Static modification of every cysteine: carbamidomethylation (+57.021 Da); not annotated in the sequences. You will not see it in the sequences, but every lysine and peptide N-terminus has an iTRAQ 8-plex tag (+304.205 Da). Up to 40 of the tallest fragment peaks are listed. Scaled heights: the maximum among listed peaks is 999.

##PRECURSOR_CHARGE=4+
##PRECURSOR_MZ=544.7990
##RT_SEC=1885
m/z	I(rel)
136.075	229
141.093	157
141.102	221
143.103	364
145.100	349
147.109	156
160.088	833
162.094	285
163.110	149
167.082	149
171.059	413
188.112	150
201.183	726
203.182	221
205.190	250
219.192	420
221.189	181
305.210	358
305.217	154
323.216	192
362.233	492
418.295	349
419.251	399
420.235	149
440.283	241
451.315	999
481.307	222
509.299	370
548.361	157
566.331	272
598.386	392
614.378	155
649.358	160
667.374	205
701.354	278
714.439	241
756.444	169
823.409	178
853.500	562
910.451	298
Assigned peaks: y1 (451.315), y2 (598.386), y4 (756.444), y5 (853.500), b1 (362.233), b2 (509.299), b3 (566.331), b4 (667.374), b4-H2O (649.358), b6-H2O (823.409), b7-H2O (910.451), a2 (481.307), tag ion (305.210)
Putative peptide: GFGTSSSLNPAPSAFK (0.99)
Modifications: only the fixed ones; Formula: C84[13C]14H154N24[15N]2O29; Calculated monoisotopic mass: 2175.1785 Da; Mass error: -5.3 ppm; Explained intensity: 38%; Organism: Mus musculus; Stretches of unproven order: S5-A11, S13-A14

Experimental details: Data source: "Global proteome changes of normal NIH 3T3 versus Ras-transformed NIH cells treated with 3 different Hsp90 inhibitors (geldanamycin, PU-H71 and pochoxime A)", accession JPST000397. Species: Mus musculus. Sample details: material: cultured fibroblast cells; time: 24 h treatment; medium: DMEM with 10% fetal bovine serum; mixed in run: normal NIH-3T3 and Ras-transformed NIH-3T3 cells treated with vehicle (DMSO), geldanamycin, PU-H71 or pochoxime A. Digestion protease: trypsin. What were the spectra measured on? TripleTOF 5600.